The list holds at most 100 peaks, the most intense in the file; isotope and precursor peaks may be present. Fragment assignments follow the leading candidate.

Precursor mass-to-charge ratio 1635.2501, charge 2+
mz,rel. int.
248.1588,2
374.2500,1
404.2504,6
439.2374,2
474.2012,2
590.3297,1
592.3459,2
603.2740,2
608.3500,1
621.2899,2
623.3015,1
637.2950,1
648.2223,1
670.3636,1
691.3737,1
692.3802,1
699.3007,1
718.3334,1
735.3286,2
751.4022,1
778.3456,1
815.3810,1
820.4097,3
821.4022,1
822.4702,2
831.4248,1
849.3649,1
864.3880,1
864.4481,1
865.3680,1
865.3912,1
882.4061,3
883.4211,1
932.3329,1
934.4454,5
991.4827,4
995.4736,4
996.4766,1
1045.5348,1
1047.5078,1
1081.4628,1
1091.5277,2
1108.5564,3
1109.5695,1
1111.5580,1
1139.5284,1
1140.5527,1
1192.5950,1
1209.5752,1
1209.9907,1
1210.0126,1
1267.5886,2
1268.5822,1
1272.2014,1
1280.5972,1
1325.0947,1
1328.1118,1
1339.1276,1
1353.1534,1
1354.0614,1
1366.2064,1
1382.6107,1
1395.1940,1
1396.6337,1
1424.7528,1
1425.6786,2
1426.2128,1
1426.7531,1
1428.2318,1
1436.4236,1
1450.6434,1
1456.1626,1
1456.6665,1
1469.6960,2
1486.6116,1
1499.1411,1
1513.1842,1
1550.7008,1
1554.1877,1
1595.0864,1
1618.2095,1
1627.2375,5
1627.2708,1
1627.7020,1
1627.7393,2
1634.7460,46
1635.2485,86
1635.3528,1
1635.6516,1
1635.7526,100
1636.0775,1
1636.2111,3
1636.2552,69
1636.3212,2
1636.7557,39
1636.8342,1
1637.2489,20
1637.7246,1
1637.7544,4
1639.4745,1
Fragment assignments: y2 248.1588; y4 404.2504; y5 590.3297; b6-H2O 603.2740; b6 621.2899; y6 691.3737; b7 735.3286; y7 820.4097; b8-H2O 864.3880; b8-NH3 865.3680; b8 882.4061; y8 934.4454; y9 991.4827; b9 995.4736; b9 iso1 996.4766; y19++ 1081.4628; b10-NH3 1091.5277; b10 1108.5564; b10 iso1 1109.5695; b11-NH3 1192.5950; y11 1267.5886; y11 iso1 1268.5822; y23++ 1325.0947; y24++ 1382.6107; y12 1396.6337; y13-NH3 1450.6434; y25++ 1456.1626; y25++ iso1 1456.6665; b14-H2O 1550.7008; y27-H2O++ 1554.1877; p++ 1635.2485; p++ iso1 1635.7526; p++ iso2 1636.2552; p++ iso3 1636.7557
Assignment: SGTIFDNFLITN[+0.9840]DEAYAEEFGNETWGVTK [80%]; or SGTIFDNFLITNDEAYAEEFGNETWGVTK via the M+1 peak [5%]
Observed mass: 3268.486 Da

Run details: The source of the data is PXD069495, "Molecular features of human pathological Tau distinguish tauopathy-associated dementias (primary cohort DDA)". Sample source (organism): Homo sapiens. Sample details: material: cerebral cortex; clinical group: chronic traumatic encephalopathy; extract: sarkosyl-insoluble fraction. Digest: trypsin. MS used: timsTOF Pro.